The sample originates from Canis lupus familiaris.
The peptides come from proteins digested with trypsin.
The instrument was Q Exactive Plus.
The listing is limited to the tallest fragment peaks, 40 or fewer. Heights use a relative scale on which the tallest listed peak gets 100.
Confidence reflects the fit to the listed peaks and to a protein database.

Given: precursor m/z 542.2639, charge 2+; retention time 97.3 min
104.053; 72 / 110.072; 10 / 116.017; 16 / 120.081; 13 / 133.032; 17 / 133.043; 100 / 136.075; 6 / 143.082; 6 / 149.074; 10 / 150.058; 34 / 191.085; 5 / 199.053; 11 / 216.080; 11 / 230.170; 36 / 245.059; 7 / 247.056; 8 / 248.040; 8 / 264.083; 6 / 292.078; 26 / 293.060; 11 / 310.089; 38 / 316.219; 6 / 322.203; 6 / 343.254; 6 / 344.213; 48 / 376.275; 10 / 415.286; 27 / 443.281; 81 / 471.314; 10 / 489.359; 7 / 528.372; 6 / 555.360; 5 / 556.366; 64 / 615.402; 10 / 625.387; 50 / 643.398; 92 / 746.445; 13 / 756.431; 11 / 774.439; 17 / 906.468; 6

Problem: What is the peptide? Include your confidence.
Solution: [+229.1629]-NVLSMC[+57.0215]M [secure]

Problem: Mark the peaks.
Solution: y1 = 150.058, y2 = 310.089, b1 = 344.213, b2 = 443.281, b3 = 556.366, b4 = 643.398, b5 = 774.439, y2-H2O = 292.078, b4-H2O = 625.387, b5-H2O = 756.431, a1 = 316.219, a2 = 415.286, a3 = 528.372, a4 = 615.402, a5 = 746.445, Imm-M = 104.053, Imm-C(cam) = 133.043, whole tag = 230.170

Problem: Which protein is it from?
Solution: Prostaglandin-H2 D-isomerase (PTGDS, Q9XS65), residues 60 to 66 (not unique: other genes encoding it, 5).

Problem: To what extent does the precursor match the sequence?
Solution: The calculated m/z is 542.2636, so the error is +0.6 ppm.

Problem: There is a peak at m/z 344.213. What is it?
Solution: m/z 344.213 = b1; the first residue (N), charge 1+.